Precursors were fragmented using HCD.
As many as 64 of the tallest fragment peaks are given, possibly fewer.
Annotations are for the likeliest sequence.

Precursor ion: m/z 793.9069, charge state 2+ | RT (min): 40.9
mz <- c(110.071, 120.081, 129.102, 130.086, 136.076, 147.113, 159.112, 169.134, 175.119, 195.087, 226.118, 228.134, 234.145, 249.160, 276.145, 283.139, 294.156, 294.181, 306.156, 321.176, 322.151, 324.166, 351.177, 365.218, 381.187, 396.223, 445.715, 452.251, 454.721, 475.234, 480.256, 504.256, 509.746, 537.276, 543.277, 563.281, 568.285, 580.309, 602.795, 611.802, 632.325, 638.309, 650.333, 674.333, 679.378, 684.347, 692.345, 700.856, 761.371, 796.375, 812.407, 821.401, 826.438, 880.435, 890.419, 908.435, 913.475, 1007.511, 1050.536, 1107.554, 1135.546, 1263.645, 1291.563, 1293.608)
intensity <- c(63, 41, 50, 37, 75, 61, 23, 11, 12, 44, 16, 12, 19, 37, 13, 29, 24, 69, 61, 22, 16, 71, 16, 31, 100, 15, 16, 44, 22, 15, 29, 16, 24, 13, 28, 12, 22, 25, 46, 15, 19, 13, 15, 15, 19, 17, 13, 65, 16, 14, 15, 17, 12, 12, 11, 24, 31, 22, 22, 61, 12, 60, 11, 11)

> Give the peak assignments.
ion	m/z
y1 +K	147.113
y2 +F	294.181
y3 +A	365.218
y4 +S	452.251
y5 +Q	580.309
y6 +V	679.378
y7 +F	826.438
y8 +S	913.475
y9 +H	1050.536
y10 +G	1107.554
y12 +GV	1263.645
y12^2	632.325
y13^2 +H	700.856
b3 +SVH	324.166
b4 +G	381.187
b5 +V	480.256
b6 +G	537.276
b7 +H	674.333
b8 +S	761.371
b9 +F	908.435
b9^2	454.721
b10 +V	1007.511
b10^2	504.256
b11^2 +Q	568.285
b12^2 +S	611.802
y1-H2O	129.102
y1-NH3	130.086
y5-NH3	563.281
y13-NH3^2	692.345
b3-H2O	306.156
b9-H2O	890.419
b9-H2O^2	445.715
b12-H2O^2	602.795
b13-H2O^2	638.309
a2	159.112
HG internal	195.087
VQ internal	228.134
VHG internal	294.156
HGVG internal	351.177
imm H	110.071
imm F	120.081

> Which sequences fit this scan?
- SVHGVGHSFVQSAFK, 99%

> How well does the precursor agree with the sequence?
The deviation from the calculated m/z of 793.9073 is -0.6 ppm.

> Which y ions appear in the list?
y1, y2, y3, y4, y5, y6, y7, y8, y9, y10, y12 and y13.